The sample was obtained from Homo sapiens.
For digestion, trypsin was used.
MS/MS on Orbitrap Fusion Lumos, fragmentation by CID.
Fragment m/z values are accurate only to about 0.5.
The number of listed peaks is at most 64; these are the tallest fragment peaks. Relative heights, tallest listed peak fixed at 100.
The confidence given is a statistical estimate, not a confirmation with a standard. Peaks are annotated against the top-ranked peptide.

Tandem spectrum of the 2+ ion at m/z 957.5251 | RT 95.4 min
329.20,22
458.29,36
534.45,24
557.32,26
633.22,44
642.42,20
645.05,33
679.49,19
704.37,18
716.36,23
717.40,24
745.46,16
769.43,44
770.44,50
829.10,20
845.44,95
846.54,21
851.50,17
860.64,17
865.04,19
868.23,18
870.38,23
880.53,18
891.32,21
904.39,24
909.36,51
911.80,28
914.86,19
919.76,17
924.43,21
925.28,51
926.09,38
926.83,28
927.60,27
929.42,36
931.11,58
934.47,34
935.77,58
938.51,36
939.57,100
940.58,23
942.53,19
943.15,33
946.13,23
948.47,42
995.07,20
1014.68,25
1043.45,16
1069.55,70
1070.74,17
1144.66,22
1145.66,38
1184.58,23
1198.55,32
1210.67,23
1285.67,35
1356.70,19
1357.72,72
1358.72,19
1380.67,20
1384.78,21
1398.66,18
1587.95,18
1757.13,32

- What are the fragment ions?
  534.45 = y3, 633.22 = y4, 704.37 = y5, 851.50 = y6, 1069.55 = y8, 1184.58 = y9, 1285.67 = y10, 1384.78 = y11, 845.44 = b6, 1210.67 = b9, 1380.67 = b11, 948.47 = prec-H2O++, 846.54 = b6 isotope, 1070.74 = y8 isotope

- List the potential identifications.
  (tmt)-AQTVTDSMFAVASK(tmt)
Confidence in the match: secure
Could also be: -

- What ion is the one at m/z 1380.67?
  m/z 1380.67 is assigned as b11, that is, the first 11 residues (AQTVTDSMFAV), charge 1+.

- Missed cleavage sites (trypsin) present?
  No site was missed.

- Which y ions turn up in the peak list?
  y3, y4, y5, y6, y8, y9, y10 and y11.